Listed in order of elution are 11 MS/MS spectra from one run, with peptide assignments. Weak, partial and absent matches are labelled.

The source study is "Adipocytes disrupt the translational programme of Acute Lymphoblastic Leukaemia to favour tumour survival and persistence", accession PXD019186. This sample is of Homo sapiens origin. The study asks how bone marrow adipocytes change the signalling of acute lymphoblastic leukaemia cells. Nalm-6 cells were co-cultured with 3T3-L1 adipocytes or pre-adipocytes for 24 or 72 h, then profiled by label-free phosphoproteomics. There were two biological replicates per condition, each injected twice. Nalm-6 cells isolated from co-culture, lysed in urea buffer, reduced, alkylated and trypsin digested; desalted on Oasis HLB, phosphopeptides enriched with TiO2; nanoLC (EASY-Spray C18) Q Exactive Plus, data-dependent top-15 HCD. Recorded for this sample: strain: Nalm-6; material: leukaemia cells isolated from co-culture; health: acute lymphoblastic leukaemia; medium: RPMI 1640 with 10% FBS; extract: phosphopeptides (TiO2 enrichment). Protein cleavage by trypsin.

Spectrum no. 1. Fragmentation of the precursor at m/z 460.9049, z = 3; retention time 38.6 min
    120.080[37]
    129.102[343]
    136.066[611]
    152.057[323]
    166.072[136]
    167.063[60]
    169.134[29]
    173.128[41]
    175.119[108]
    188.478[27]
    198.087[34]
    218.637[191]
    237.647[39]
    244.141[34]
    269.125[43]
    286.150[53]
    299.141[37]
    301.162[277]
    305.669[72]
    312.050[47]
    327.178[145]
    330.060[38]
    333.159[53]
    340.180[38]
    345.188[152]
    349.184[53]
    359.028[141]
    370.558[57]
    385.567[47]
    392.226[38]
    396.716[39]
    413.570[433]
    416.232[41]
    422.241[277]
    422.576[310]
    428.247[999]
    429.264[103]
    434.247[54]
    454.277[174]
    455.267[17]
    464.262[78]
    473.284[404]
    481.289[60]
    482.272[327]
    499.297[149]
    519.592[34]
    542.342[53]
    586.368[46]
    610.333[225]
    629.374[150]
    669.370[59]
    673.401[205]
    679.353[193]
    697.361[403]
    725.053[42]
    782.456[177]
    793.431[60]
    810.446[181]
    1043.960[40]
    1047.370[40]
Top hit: ERPVQSLKTS[+79.9663]R
P(correct): 0.85
Close rivals: ERPVQSLKT[+79.9663]SR [0.15]
The doubt is over which residue is modified.
Molecular formula: C54H98N19O21P
Precursor mass error: +0.5 ppm
Species: Homo sapiens
Residues whose order the peaks leave open: E1-R2, P3-V4, K8-S10
Annotated peaks (top candidate):
    120.080[37] unassigned
    129.102[343] unassigned
    136.066[611] unassigned
    152.057[323] unassigned
    166.072[136] unassigned
    167.063[60] unassigned
    169.134[29] unassigned
    173.128[41] unassigned
    175.119[108] y1
    188.478[27] unassigned
    198.087[34] unassigned
    218.637[191] unassigned
    237.647[39] unassigned
    244.141[34] y2-98
    269.125[43] b2-17
    286.150[53] b2
    299.141[37] unassigned
    301.162[277] unassigned
    305.669[72] b5^2
    312.050[47] unassigned
    327.178[145] unassigned
    330.060[38] unassigned
    333.159[53] unassigned
    340.180[38] b6-18^2
    345.188[152] y3-98
    349.184[53] b6^2
    359.028[141] unassigned
    370.558[57] unassigned
    385.567[47] unassigned
    392.226[38] unassigned
    396.716[39] b7-18^2
    413.570[433] unassigned
    416.232[41] unassigned
    422.241[277] unassigned
    422.576[310] unassigned
    428.247[999] p-98^3
    429.264[103] unassigned
    434.247[54] unassigned
    454.277[174] a4
    455.267[17] unassigned
    464.262[78] b4-18
    473.284[404] y4-98
    481.289[60] internal RPVQ
    482.272[327] b4
    499.297[149] y9-98^2
    519.592[34] unassigned
    542.342[53] unassigned
    586.368[46] y5-98
    610.333[225] b5
    629.374[150] unassigned
    669.370[59] a6
    673.401[205] y6-98
    679.353[193] b6-18
    697.361[403] b6
    725.053[42] unassigned
    782.456[177] a7
    793.431[60] unassigned
    810.446[181] b7
    1043.960[40] unassigned
    1047.370[40] unassigned

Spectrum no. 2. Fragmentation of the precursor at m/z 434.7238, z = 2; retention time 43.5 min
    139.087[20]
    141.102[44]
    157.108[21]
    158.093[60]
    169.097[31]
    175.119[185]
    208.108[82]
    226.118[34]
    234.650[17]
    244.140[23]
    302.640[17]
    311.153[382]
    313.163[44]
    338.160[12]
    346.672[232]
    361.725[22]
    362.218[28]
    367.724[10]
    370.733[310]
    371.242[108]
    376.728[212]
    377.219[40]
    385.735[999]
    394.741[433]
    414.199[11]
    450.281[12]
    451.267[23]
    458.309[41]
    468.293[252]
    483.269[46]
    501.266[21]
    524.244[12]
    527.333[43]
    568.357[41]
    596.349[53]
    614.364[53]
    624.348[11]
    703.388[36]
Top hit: RSS[+79.9663]IGLR
P(correct): 0.80
Close rivals: RS[+79.9663]SIGLR [0.15]
The doubt is over which residue is modified.
Species: Homo sapiens
Annotated peaks (top candidate):
    139.087[20] unassigned
    141.102[44] unassigned
    157.108[21] y1-18
    158.093[60] y1-17
    169.097[31] unassigned
    175.119[185] y1
    208.108[82] unassigned
    226.118[34] unassigned
    234.650[17] unassigned
    244.140[23] b2
    302.640[17] unassigned
    311.153[382] unassigned
    313.163[44] y5^2
    338.160[12] unassigned
    346.672[232] unassigned
    361.725[22] unassigned
    362.218[28] unassigned
    367.724[10] unassigned
    370.733[310] unassigned
    371.242[108] unassigned
    376.728[212] unassigned
    377.219[40] unassigned
    385.735[999] p-98^2
    394.741[433] unassigned
    414.199[11] unassigned
    450.281[12] unassigned
    451.267[23] unassigned
    458.309[41] y4
    468.293[252] unassigned
    483.269[46] b5-98
    501.266[21] unassigned
    524.244[12] unassigned
    527.333[43] y5-98
    568.357[41] unassigned
    596.349[53] b6-98
    614.364[53] y6-98
    624.348[11] unassigned
    703.388[36] unassigned

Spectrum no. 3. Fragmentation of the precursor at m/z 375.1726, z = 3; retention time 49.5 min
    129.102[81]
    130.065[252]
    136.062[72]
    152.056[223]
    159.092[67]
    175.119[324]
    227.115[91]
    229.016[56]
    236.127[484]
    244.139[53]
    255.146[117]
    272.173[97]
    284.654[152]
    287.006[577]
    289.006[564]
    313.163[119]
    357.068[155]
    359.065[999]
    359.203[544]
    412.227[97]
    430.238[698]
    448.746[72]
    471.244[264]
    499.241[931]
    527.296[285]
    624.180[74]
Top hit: SRS[+79.9663]WPASPR
P(correct): 0.95
Molecular formula: C45H71N16O16P
Precursor mass error: -1.1 ppm
Species: Homo sapiens
Residues whose order the peaks leave open: S1-R2, S3-W4
Annotated peaks:
    129.102[81] unassigned
    130.065[252] unassigned
    136.062[72] unassigned
    152.056[223] unassigned
    159.092[67] imm. W
    175.119[324] y1
    227.115[91] b2-17
    229.016[56] unassigned
    236.127[484] unassigned
    244.139[53] b2
    255.146[117] y2-17
    272.173[97] y2
    284.654[152] unassigned
    287.006[577] unassigned
    289.006[564] unassigned
    313.163[119] b3-98
    357.068[155] unassigned
    359.065[999] unassigned
    359.203[544] y3
    412.227[97] y4-18
    430.238[698] y4
    448.746[72] unassigned
    471.244[264] unassigned
    499.241[931] b4-98
    527.296[285] y5
    624.180[74] unassigned

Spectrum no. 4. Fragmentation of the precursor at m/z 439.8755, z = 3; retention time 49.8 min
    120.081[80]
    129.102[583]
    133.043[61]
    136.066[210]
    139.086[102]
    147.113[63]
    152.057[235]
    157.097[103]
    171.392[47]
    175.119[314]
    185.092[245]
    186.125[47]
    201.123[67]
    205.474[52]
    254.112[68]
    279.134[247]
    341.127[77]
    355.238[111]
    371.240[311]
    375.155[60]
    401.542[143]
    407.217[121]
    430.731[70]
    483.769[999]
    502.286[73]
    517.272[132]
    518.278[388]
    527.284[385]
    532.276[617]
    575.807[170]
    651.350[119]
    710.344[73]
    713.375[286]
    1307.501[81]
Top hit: SPS[+79.9663]PRPNMPVR
P(correct): 0.60
Close rivals: S[+79.9663]PSPRPNMPVR [0.40]
The doubt is over which residue is modified.
Species: Homo sapiens
Annotated peaks (top candidate):
    120.081[80] unassigned
    129.102[583] unassigned
    133.043[61] unassigned
    136.066[210] unassigned
    139.086[102] unassigned
    147.113[63] unassigned
    152.057[235] unassigned
    157.097[103] a2
    171.392[47] unassigned
    175.119[314] y1
    185.092[245] b2
    186.125[47] y3^2
    201.123[67] unassigned
    205.474[52] unassigned
    254.112[68] b3-98
    279.134[247] unassigned
    341.127[77] unassigned
    355.238[111] unassigned
    371.240[311] y3
    375.155[60] unassigned
    401.542[143] unassigned
    407.217[121] p-98^3
    430.731[70] unassigned
    483.769[999] y8^2
    502.286[73] y4
    517.272[132] unassigned
    518.278[388] y9-98^2
    527.284[385] unassigned
    532.276[617] unassigned
    575.807[170] unassigned
    651.350[119] unassigned
    710.344[73] unassigned
    713.375[286] y6
    1307.501[81] unassigned

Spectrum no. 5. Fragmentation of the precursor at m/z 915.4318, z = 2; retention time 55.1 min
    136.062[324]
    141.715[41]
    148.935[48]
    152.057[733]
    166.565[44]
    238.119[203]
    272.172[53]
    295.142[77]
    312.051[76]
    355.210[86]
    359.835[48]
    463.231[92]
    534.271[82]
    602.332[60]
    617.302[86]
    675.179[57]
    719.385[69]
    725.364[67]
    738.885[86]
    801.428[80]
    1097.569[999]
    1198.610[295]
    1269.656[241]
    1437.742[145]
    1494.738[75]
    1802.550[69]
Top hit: S[+79.9663]PAGPAATPAQAQAASTPR
P(correct): 0.90
Molecular formula: C73H121N24O29P
Precursor mass error: +1.2 ppm
Species: Homo sapiens
Residues whose order the peaks leave open: S1-A3, P5-A6, P9-Q11, A12-Q13, A14-T17, P18-R19
Annotated peaks:
    136.062[324] unassigned
    141.715[41] unassigned
    148.935[48] unassigned
    152.057[733] unassigned
    166.565[44] unassigned
    238.119[203] b3-98
    272.172[53] y2
    295.142[77] b4-98
    312.051[76] unassigned
    355.210[86] y3-18
    359.835[48] unassigned
    463.231[92] b6-98
    534.271[82] b7-98
    602.332[60] y6
    617.302[86] unassigned
    675.179[57] unassigned
    719.385[69] y15^2
    725.364[67] unassigned
    738.885[86] y16-18^2
    801.428[80] y8
    1097.569[999] y11
    1198.610[295] y12
    1269.656[241] y13
    1437.742[145] y15
    1494.738[75] y16
    1802.550[69] unassigned

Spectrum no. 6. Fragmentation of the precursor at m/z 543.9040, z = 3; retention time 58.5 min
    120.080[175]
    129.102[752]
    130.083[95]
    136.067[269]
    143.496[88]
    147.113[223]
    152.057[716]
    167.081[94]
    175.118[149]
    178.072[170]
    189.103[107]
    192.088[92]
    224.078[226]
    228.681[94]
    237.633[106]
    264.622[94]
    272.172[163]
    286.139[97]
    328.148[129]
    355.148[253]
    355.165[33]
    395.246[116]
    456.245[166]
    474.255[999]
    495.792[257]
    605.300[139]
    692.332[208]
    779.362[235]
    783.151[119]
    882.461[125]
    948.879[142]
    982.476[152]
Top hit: KKT[+79.9663]VS[+79.9663]FSSMPTEK
P(correct): 0.85
Close rivals: KKTVS[+79.9663]FS[+79.9663]SMPTEK [0.05]
The doubt is over which residue is modified.
Molecular formula: C64H110N16O27P2S
Precursor mass error: -1.3 ppm
Species: Homo sapiens
Residues whose order the peaks leave open: T3-F6, T11-E12
Annotated peaks (top candidate):
    120.080[175] imm. F
    129.102[752] b2^2
    130.083[95] unassigned
    136.067[269] unassigned
    143.496[88] unassigned
    147.113[223] y1
    152.057[716] unassigned
    167.081[94] unassigned
    175.118[149] unassigned
    178.072[170] unassigned
    189.103[107] y3^2
    192.088[92] unassigned
    224.078[226] unassigned
    228.681[94] unassigned
    237.633[106] y4^2
    264.622[94] unassigned
    272.172[163] unassigned
    286.139[97] unassigned
    328.148[129] unassigned
    355.148[253] unassigned
    355.165[33] unassigned
    395.246[116] unassigned
    456.245[166] y4-18
    474.255[999] y4
    495.792[257] unassigned
    605.300[139] y5
    692.332[208] y6
    779.362[235] y7
    783.151[119] unassigned
    882.461[125] unassigned
    948.879[142] unassigned
    982.476[152] unassigned

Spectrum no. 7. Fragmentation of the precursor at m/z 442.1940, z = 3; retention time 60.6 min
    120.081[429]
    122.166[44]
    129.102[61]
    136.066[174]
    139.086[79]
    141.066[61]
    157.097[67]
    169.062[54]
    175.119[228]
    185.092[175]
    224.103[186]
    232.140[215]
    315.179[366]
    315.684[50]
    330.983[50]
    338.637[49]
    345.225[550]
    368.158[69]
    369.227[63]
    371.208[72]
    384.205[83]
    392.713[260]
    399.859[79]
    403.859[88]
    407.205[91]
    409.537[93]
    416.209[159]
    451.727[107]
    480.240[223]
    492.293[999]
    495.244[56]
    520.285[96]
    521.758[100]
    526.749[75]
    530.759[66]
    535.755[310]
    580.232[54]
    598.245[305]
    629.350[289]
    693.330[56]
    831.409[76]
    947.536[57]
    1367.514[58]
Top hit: SPT[+79.9663]GASDHFLGR
P(correct): 0.60
Close rivals: S[+79.9663]PTGASDHFLGR [0.40]
The doubt is over which residue is modified.
Species: Homo sapiens
Annotated peaks (top candidate):
    120.081[429] imm. F
    122.166[44] unassigned
    129.102[61] unassigned
    136.066[174] unassigned
    139.086[79] unassigned
    141.066[61] unassigned
    157.097[67] a2
    169.062[54] unassigned
    175.119[228] y1
    185.092[175] b2
    224.103[186] unassigned
    232.140[215] y2
    315.179[366] y5^2
    315.684[50] unassigned
    330.983[50] unassigned
    338.637[49] unassigned
    345.225[550] y3
    368.158[69] b8-98^2
    369.227[63] unassigned
    371.208[72] unassigned
    384.205[83] unassigned
    392.713[260] unassigned
    399.859[79] unassigned
    403.859[88] unassigned
    407.205[91] y7-18^2
    409.537[93] p-98^3
    416.209[159] y7^2
    451.727[107] y8^2
    480.240[223] y9^2
    492.293[999] y4
    495.244[56] unassigned
    520.285[96] unassigned
    521.758[100] y10-98^2
    526.749[75] unassigned
    530.759[66] unassigned
    535.755[310] unassigned
    580.232[54] unassigned
    598.245[305] b7-98
    629.350[289] y5
    693.330[56] unassigned
    831.409[76] y7
    947.536[57] unassigned
    1367.514[58] unassigned

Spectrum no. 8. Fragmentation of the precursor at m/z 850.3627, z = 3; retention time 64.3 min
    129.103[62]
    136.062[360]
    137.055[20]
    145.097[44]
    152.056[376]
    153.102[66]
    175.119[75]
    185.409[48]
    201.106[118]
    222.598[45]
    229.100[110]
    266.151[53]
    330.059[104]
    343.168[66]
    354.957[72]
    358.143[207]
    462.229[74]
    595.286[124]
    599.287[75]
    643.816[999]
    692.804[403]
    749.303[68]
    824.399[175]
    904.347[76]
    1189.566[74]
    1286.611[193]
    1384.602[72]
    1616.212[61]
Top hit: ATPMEFQDSSAPPAQS[+79.9663]PQHATDR
P(correct): 0.90
Molecular formula: C103H158N31O41PS
Precursor mass error: -1.1 ppm
Species: Homo sapiens
Residues whose order the peaks leave open: A1-A11, P12-S16, P17-Q18, A20-D22
Annotated peaks:
    129.103[62] unassigned
    136.062[360] unassigned
    137.055[20] unassigned
    145.097[44] a2
    152.056[376] unassigned
    153.102[66] unassigned
    175.119[75] y1
    185.409[48] unassigned
    201.106[118] internal PM-28
    222.598[45] unassigned
    229.100[110] internal PM
    266.151[53] internal APP
    330.059[104] unassigned
    343.168[66] unassigned
    354.957[72] unassigned
    358.143[207] internal PME
    462.229[74] y4
    595.286[124] y11-98^2
    599.287[75] y5
    643.816[999] y12-98^2
    692.804[403] y12^2
    749.303[68] unassigned
    824.399[175] y7
    904.347[76] unassigned
    1189.566[74] y11-98
    1286.611[193] y12-98
    1384.602[72] y12
    1616.212[61] unassigned

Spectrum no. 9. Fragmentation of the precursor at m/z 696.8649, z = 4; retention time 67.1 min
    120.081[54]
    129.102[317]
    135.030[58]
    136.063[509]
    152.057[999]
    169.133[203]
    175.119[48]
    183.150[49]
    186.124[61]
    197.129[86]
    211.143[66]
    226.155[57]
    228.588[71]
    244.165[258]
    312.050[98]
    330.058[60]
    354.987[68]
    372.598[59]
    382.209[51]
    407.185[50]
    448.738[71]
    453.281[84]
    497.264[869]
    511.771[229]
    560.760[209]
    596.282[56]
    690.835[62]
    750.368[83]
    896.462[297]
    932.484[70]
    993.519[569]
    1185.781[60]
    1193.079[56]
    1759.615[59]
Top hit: IPVNAVRPHTSS[+79.9663]PGLGKPPGPC[+57.0215]LQPK
P(correct): 0.40
Close rivals: IPVNAVRPHTS[+79.9663]SPGLGKPPGPC[+57.0215]LQPK [0.15]; IPVNAVRPHT[+79.9663]SSPGLGKPPGPC[+57.0215]LQPK [0.05]
The doubt is over which residue is modified.
Annotated peaks (top candidate):
    120.081[54] unassigned
    129.102[317] y1-18
    135.030[58] unassigned
    136.063[509] unassigned
    152.057[999] unassigned
    169.133[203] unassigned
    175.119[48] unassigned
    183.150[49] a2
    186.124[61] unassigned
    197.129[86] unassigned
    211.143[66] b2
    226.155[57] y2-18
    228.588[71] unassigned
    244.165[258] y2
    312.050[98] unassigned
    330.058[60] unassigned
    354.987[68] unassigned
    372.598[59] unassigned
    382.209[51] internal PVNA
    407.185[50] unassigned
    448.738[71] y8^2
    453.281[84] internal PGLGK
    497.264[869] y9^2
    511.771[229] unassigned
    560.760[209] unassigned
    596.282[56] internal PC[+57.0215]LQP
    690.835[62] unassigned
    750.368[83] unassigned
    896.462[297] y8
    932.484[70] unassigned
    993.519[569] y9
    1185.781[60] unassigned
    1193.079[56] unassigned
    1759.615[59] unassigned

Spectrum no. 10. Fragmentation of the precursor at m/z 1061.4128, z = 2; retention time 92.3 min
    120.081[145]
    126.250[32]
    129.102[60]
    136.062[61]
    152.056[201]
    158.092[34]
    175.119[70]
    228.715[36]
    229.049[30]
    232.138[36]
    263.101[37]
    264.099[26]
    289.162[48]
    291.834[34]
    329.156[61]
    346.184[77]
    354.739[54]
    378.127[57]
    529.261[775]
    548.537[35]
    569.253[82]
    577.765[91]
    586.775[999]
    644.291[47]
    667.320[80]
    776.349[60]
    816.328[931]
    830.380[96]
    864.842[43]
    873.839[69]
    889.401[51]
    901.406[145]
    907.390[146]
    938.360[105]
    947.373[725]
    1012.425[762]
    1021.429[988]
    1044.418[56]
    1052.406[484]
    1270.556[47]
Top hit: [+42.0106]-ADFDTY[+79.9663]DDRAYSSFGGGR
P(correct): 0.80
Close rivals: [+42.0106]-ADFDT[+79.9663]YDDRAYSSFGGGR [0.15]
The doubt is over which residue is modified.
Species: Homo sapiens
Annotated peaks (top candidate):
    120.081[145] imm. F
    126.250[32] unassigned
    129.102[60] unassigned
    136.062[61] unassigned
    152.056[201] unassigned
    158.092[34] y1-17
    175.119[70] y1
    228.715[36] unassigned
    229.049[30] unassigned
    232.138[36] y2
    263.101[37] internal DF
    264.099[26] unassigned
    289.162[48] y3
    291.834[34] unassigned
    329.156[61] y4-17
    346.184[77] y4
    354.739[54] unassigned
    378.127[57] internal DFD
    529.261[775] y10^2
    548.537[35] unassigned
    569.253[82] unassigned
    577.765[91] y11-18^2
    586.775[999] y11^2
    644.291[47] y12^2
    667.320[80] y7
    776.349[60] unassigned
    816.328[931] y14^2
    830.380[96] y8
    864.842[43] y15-18^2
    873.839[69] y15^2
    889.401[51] unassigned
    901.406[145] y9
    907.390[146] unassigned
    938.360[105] y16-18^2
    947.373[725] y16^2
    1012.425[762] p-98^2
    1021.429[988] unassigned
    1044.418[56] unassigned
    1052.406[484] p-18^2
    1270.556[47] y12-17

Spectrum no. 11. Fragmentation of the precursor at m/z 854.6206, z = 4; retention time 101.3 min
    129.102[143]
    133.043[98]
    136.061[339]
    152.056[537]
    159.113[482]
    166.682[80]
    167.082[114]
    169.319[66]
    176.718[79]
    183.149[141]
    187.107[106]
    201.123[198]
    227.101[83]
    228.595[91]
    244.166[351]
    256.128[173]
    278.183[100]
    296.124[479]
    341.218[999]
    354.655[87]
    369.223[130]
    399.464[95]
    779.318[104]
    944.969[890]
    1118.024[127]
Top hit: SVS[+79.9663]PESNDSISEELNHFKPIVC[+57.0215]SPC[+57.0215]T[+79.9663]PPK
P(correct): 0.30
Close rivals: SVS[+79.9663]PESNDSISEELNHFKPIVC[+57.0215]S[+79.9663]PC[+57.0215]TPPK [0.10]; SVSPESNDSISEELNHFKPIVC[+57.0215]S[+79.9663]PC[+57.0215]T[+79.9663]PPK [0.10]
The doubt is over which residue is modified.
Annotated peaks (top candidate):
    129.102[143] y1-18
    133.043[98] imm. C(cam)
    136.061[339] unassigned
    152.056[537] unassigned
    159.113[482] a2
    166.682[80] unassigned
    167.082[114] unassigned
    169.319[66] unassigned
    176.718[79] unassigned
    183.149[141] unassigned
    187.107[106] b2
    201.123[198] unassigned
    227.101[83] unassigned
    228.595[91] unassigned
    244.166[351] y2
    256.128[173] b3-98
    278.183[100] unassigned
    296.124[479] unassigned
    341.218[999] y3
    354.655[87] unassigned
    369.223[130] unassigned
    399.464[95] unassigned
    779.318[104] y6
    944.969[890] unassigned
    1118.024[127] unassigned